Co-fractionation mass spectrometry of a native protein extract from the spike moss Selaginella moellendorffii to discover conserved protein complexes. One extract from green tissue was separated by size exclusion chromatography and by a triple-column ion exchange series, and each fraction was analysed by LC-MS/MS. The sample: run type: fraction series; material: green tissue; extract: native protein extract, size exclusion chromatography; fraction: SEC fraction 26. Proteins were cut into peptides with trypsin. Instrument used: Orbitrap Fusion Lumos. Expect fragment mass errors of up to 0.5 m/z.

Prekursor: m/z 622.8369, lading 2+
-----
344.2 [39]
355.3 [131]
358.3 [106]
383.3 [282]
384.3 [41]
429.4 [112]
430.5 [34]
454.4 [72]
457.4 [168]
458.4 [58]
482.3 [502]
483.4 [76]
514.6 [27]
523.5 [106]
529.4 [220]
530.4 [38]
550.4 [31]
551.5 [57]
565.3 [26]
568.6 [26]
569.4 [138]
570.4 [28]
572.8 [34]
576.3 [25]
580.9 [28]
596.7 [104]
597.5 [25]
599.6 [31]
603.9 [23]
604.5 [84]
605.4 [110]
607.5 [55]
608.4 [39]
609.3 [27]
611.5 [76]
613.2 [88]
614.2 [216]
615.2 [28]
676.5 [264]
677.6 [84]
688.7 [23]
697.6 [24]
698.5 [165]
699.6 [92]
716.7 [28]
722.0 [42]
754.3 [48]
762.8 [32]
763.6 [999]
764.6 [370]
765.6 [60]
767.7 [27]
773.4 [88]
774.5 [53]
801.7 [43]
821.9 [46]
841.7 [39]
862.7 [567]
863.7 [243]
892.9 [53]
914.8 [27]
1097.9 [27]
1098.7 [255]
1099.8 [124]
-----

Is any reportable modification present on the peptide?
Yes. Present: cyclisation to pyroglutamate on the N-terminus.

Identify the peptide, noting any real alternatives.
(pyro)-QSAIVSFPWVK
Certainty: very strong, 99%
Other possibilities: none in contention

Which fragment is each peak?
* 355.3 = a4
* 383.3 = b4
* 384.3 = b4 13C
* 454.4 = a5
* 482.3 = b5
* 483.4 = b5 13C
* 529.4 = y4
* 530.4 = y4 13C
* 551.5 = b6-H2O
* 569.4 = b6
* 570.4 = b6 13C
* 614.2 = precursor-H2O(2+)
* 676.5 = y5
* 677.6 = y5 13C
* 698.5 = b7-H2O
* 699.6 = b7-H2O 13C
* 763.6 = y6
* 764.6 = y6 13C
* 862.7 = y7
* 863.7 = y7 13C
* 1098.7 = b10
* 1099.8 = b10 13C